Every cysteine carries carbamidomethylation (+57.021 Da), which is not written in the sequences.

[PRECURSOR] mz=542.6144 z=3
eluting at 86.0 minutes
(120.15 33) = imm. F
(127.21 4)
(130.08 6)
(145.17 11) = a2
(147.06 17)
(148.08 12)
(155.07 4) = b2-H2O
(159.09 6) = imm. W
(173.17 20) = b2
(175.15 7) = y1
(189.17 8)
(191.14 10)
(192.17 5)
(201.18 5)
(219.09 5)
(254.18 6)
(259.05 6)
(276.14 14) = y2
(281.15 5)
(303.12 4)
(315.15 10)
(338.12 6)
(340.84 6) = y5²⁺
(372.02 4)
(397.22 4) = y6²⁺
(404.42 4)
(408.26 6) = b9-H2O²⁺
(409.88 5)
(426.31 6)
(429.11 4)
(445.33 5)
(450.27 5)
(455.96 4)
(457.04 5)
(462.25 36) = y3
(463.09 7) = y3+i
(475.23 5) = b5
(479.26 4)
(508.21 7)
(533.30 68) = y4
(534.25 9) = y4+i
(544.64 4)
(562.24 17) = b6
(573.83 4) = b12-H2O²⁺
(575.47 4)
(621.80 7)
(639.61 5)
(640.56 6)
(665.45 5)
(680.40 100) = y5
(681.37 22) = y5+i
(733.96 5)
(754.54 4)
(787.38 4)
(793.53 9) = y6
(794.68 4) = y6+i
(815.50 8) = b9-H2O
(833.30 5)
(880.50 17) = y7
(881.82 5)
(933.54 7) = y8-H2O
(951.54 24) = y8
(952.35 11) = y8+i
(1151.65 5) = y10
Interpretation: ATSTNSIASIFAWTR [0.99]
Modified residues: none
Elemental formula: C72H112N20O23
Theoretical neutral mass: 1624.8209 Da
Precursor mass error: +0.3 ppm
Source protein: Isocitrate dehydrogenase [NADP] (icd, A0A1S1P833)
Measured neutral mass: 1624.821 Da

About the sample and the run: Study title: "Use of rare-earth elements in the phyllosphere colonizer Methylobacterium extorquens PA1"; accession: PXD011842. Organism: Methylorubrum extorquens PA1. Recorded for this sample: strain: PA1; material: bacterial cells. Digestion: trypsin. Note that the data were acquired on Orbitrap Fusion with HCD fragmentation. Fragment masses are of low resolution, good to about 0.5 m/z.